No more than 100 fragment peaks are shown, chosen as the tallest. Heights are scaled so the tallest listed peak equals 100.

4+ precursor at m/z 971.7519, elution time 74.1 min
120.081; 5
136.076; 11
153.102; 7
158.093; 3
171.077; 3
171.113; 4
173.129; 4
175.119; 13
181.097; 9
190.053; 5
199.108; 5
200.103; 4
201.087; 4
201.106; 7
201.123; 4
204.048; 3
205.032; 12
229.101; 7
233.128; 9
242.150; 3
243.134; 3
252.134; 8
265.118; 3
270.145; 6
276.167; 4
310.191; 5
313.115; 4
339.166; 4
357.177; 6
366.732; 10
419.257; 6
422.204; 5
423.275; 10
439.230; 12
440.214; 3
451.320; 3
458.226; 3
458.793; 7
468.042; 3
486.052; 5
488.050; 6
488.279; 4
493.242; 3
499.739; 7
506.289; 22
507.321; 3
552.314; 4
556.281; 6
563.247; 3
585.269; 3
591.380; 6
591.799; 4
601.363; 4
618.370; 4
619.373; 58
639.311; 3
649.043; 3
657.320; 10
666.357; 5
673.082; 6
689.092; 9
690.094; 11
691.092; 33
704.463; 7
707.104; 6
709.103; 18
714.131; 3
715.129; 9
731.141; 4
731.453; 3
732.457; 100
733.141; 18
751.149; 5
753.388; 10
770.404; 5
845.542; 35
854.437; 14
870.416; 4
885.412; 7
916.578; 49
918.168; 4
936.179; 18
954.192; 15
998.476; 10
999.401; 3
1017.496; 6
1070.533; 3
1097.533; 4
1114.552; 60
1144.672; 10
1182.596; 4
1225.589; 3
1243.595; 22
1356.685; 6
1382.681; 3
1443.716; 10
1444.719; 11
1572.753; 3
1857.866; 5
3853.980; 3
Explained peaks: b4 (732.46) | y9 (1114.55) | b3 (619.37) | b6 (916.58) | b5 (845.54) | b2 (506.29) | y10 (1243.60) | y7 (854.44) | y1 (175.12) | y3 (439.23) | y12 iso1 (1444.72) | imm. Y (136.08) | y6 (753.39) | b8 (1144.67) | y12 (1443.72) | internal-PT-H2O (181.10) | internal-PTA-H2O (252.13) | internal-PM-CO (201.11) | internal-PM (229.10) | a4 (704.46) | y8 (1017.50) | a3 (591.38) | b1 (419.26) | internal-PTAS (357.18) | y11 (1356.69) | internal-PTA (270.15) | y3-NH3 (422.20) | y5 (666.36) | y16 (1857.87) | internal-PT (199.11) | y2 (276.17) | internal-LG (171.11) | b3-H2O (601.36) | y9-NH3 (1097.53) | b2-H2O (488.28) | internal-AQ (200.10) | internal-SL-CO (173.13) | internal-SL (201.12) | y4 (552.31) | internal-QI (242.15) | internal-IE (243.13) | internal-PTAST (458.23) | internal-YT (265.12) | y10-H2O (1225.59) | y1-NH3 (158.09) | internal-PMPTAS (585.27) | internal-PYTSN (563.25) | y13 (1572.75)
What it could be: {"[TMTpro]-NSLLIAPMPTASTAQILGNNESIEPYTSNIYTR": "99%"}
Mods: a TMTpro tag on the N-terminus | Elemental formula: C164[13C]7H276N42[15N]2O56S | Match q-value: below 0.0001 | Protein's organism: Homo sapiens

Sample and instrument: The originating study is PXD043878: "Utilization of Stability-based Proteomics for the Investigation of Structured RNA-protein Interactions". Derived from Homo sapiens. enzyme=trypsin. Peptides were fragmented with HCD and the spectra were recorded on Orbitrap Exploris 480.